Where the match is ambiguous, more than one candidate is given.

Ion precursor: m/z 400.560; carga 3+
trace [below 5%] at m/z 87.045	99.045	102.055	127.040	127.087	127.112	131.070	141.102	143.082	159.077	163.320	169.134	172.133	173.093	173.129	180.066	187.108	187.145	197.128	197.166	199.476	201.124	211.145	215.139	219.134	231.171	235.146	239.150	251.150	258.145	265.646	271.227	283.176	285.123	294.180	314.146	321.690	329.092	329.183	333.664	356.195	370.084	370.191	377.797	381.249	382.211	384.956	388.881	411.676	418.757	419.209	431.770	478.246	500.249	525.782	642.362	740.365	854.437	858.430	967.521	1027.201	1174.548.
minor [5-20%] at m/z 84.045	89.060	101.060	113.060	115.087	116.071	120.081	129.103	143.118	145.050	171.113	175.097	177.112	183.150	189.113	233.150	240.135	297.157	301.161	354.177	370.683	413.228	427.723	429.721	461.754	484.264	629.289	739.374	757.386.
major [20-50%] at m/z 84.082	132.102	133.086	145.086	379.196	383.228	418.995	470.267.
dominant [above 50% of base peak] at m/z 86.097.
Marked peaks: 132.102 -> y1, 233.150 -> y2, 258.145 -> b2, 642.362 -> b5, 757.386 -> b6, 379.196 -> b6++, 854.437 -> b7, 427.723 -> b7++, 967.521 -> b8, 484.264 -> b8++, 215.139 -> y2-H2O, 240.135 -> b2-H2O, 739.374 -> b6-H2O, 740.365 -> b6-NH3, 370.191 -> b6-H2O++, 370.683 -> b6-NH3++, 419.209 -> b7-NH3++, 525.782 -> b9-H2O++, 500.249 -> int(DRID), 84.045 -> imm. E-H2O, 84.082 -> imm. K-NH3, 86.097 -> imm. L/I, 102.055 -> imm. E
Putative peptide: KEDRIDPLTL, 0.99
Theoretical neutral mass: 1198.6558 Da | Bond coverage: 6 of 9 | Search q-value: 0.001 | Source protein: BBSome complex member BBS1 (BBS1, Q8NFJ9) | Residues: 143-152 | Protein's organism: Homo sapiens | Neutral mass: 1198.658 Da

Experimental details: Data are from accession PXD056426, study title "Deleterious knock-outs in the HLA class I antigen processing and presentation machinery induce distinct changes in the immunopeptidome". The sample originates from Homo sapiens. Prep note: protease digestion skipped. Instrument and fragmentation method: Q Exactive HF, HCD.